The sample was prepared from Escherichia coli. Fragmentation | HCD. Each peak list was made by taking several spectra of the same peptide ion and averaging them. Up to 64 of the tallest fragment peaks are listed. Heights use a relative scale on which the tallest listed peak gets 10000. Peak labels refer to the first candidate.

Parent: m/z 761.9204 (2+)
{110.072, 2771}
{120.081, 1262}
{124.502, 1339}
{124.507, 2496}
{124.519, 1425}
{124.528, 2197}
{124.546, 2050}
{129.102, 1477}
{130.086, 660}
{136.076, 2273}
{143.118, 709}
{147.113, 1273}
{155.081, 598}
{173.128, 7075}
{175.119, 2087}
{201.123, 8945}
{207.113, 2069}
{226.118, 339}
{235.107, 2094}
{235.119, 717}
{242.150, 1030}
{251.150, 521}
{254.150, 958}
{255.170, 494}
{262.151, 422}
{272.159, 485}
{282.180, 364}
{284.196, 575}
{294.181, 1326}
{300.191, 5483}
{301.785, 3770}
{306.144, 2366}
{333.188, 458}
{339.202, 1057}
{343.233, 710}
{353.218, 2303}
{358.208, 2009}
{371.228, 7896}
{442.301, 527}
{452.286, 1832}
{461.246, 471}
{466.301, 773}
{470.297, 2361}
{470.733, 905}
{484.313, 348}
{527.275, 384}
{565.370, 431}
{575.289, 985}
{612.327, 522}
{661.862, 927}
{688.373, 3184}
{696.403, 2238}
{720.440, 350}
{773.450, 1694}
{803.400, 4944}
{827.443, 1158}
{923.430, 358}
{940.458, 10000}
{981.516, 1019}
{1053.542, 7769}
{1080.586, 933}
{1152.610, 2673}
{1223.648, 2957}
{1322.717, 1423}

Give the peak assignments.
175.119 = y1, 262.151 = y2, 333.188 = y3, 461.246 = y4, 575.289 = y5, 688.373 = y6, 803.400 = y7, 940.458 = y8, 470.733 = y8++, 1053.542 = y9, 527.275 = y9++, 1152.610 = y10, 1223.648 = y11, 612.327 = y11++, 1322.717 = y12, 661.862 = y12++, 201.123 = b2, 300.191 = b3, 371.228 = b4, 470.297 = b5, 720.440 = b7, 923.430 = y8-NH3, 282.180 = b3-H2O, 353.218 = b4-H2O, 452.286 = b5-H2O, 565.370 = b6-H2O, 173.128 = a2, 343.233 = a4, 442.301 = a5, 251.150 = internal-LH, 284.196 = internal-AVL, 110.072 = immonium H

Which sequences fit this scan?
TVVAVLHDLNQASR - 99%

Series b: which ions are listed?
b2, b3, b4, b5 and b7.